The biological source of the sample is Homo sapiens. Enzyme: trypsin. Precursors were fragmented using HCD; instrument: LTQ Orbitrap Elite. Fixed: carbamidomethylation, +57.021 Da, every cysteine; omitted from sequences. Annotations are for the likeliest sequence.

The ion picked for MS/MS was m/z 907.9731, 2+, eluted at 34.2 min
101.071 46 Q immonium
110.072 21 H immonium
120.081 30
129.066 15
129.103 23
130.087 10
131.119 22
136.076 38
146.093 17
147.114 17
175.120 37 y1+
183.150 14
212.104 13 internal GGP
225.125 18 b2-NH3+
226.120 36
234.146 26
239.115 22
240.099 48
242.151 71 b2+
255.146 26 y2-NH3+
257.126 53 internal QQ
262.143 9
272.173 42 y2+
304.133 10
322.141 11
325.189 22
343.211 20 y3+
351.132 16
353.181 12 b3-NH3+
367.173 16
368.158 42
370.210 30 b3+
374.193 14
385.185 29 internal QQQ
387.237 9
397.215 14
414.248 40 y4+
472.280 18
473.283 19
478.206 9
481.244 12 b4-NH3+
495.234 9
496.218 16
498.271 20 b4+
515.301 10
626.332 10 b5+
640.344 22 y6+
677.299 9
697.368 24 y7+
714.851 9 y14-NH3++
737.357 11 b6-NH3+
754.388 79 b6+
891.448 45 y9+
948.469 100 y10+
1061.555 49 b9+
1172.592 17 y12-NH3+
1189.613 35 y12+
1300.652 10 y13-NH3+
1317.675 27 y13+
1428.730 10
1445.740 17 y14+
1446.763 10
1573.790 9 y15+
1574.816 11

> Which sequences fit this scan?
LQQQQQLGHGGPEAAPR
Conf.: very strong, 99%

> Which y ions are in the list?
y1, y2, y3, y4, y6, y7, y9, y10, y12, y13, y14 and y15.

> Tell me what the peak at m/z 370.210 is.
m/z 370.210 corresponds to b3+, i.e. the first 3 residues (LQQ), charge 1+.